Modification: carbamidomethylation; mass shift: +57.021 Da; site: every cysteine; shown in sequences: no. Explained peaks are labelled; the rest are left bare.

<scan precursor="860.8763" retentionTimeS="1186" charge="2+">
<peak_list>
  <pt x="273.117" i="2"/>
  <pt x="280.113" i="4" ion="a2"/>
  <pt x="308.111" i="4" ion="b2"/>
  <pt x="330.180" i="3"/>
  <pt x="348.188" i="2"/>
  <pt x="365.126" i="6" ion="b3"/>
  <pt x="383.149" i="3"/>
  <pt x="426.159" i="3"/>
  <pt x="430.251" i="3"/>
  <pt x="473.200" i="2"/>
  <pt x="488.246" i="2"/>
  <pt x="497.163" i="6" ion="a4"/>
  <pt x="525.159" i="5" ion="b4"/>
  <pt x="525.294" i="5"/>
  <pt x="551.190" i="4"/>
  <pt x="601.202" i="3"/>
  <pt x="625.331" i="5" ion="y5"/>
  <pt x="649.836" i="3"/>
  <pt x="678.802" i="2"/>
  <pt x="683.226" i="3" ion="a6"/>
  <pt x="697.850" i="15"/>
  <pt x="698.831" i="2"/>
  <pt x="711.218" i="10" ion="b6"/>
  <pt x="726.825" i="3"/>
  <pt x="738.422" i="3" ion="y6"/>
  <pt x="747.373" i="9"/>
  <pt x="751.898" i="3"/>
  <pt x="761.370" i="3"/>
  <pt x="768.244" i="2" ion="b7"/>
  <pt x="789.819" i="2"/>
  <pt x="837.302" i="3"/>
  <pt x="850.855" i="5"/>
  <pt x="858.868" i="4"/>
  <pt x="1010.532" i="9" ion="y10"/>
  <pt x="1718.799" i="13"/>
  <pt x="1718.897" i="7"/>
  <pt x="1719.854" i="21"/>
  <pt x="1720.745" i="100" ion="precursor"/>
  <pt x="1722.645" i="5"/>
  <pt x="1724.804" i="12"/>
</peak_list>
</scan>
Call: CFGCGEGGSAITFVMK
Certainty: 90%
Mods: only the fixed ones | Elemental formula: C73H113N19O23S3 | Matched intensity: 52% | Cleavages seen: 7 of 15 | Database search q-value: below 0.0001 | Organism: Akkermansia muciniphila | Observed mass: 1719.738 Da

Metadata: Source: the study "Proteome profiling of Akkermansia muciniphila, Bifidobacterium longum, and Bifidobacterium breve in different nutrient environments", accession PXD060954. Organism: Akkermansia muciniphila ATCC BAA-835. Enzyme: trypsin. Data were collected on timsTOF Pro.